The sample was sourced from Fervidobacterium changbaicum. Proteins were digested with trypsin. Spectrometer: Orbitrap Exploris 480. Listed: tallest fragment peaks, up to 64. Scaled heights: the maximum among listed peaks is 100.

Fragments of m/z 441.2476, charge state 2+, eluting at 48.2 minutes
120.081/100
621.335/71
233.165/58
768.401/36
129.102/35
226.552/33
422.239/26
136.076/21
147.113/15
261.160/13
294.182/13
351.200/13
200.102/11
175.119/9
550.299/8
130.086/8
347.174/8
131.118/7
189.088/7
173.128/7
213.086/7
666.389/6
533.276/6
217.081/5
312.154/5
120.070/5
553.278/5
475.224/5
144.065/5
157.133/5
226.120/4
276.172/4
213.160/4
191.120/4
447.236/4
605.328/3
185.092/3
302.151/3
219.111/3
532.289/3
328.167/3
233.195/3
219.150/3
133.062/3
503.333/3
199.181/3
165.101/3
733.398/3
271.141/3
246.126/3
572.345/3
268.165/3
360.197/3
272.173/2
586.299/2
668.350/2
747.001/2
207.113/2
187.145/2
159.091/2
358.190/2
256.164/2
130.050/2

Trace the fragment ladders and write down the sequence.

For the precursor at m/z 441.2476 in charge state 2+, the neutral mass is 880.481 Da.

Series: y; read from: C-terminus; start: water plus a proton (19.018):
y1 147.113: +128.095 = K
y2 294.182: +147.069 = F
y3 351.200: +57.018 = G
y4 422.239: +71.039 = A
y5 550.299: +128.060 = Q
y6 621.335: +71.036 = A
y7 768.401: +147.066 = F
What remains between the final y ion and the whole peptide (MH+)? 113.09 = L/I

The peptide assignment is LFAQAGFK, for which the calculated mass is 880.481 Da. Note that the steps do not separate L from I.

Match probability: 99%
Fragment annotation:
147.113: y1
294.182: y2
351.200: y3
422.239: y4
550.299: y5
621.335: y6
768.401: y7
261.160: b2
129.102: y1-H2O
130.086: y1-NH3
276.172: y2-H2O
533.276: y5-NH3
233.165: a2
191.120: internal-FA-CO
200.102: internal-AQ
219.111: internal-FA
271.141: internal-AQA
347.174: internal-FAQ
120.081: imm(F)